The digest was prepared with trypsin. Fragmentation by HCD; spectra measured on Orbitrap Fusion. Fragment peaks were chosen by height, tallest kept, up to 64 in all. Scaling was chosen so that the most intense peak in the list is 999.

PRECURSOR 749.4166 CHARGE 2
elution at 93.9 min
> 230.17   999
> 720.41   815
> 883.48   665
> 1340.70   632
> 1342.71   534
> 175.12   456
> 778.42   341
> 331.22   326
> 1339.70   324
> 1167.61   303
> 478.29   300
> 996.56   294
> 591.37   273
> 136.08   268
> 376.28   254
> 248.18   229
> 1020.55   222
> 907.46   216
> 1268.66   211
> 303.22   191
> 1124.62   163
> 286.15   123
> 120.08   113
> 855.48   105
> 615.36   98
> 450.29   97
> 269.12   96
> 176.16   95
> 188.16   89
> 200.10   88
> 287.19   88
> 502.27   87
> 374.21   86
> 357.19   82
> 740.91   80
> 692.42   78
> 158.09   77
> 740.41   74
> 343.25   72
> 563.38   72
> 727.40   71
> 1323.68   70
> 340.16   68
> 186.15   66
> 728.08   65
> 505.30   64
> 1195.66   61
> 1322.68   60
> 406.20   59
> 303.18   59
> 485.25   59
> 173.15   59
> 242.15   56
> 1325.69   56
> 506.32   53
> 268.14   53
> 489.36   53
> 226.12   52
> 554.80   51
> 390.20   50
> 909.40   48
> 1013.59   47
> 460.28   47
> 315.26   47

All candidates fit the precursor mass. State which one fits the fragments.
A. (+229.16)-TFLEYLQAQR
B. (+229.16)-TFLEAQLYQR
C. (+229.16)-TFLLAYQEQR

Answer: A
Matches (b and y ions) = 17 for A, 11 for B and 9 for C.

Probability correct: 99%
Interpreted peaks: 120.08: imm(F), 136.08: imm(Y), 158.09: y1-17, 175.12: y1, 200.10: int. QA, 230.17: cleaved tag, 242.15: int. LQ, 286.15: y2-17, 303.18: y2, 303.22: a1, 331.22: b1, 357.19: y3-17, 374.21: y3, 390.20: int. FLE, 406.20: int. LEY, 450.29: a2, 460.28: b2-18, 478.29: b2, 485.25: y4-17, 502.27: y4, 563.38: a3, 591.37: b3, 615.36: y5, 692.42: a4, 720.41: b4, 740.41: parent-18^2, 740.91: parent-18^2 isotope, 778.42: y6, 855.48: a5, 883.48: b5, 907.46: y7, 996.56: b6, 1020.55: y8, 1124.62: b7, 1167.61: y9, 1195.66: b8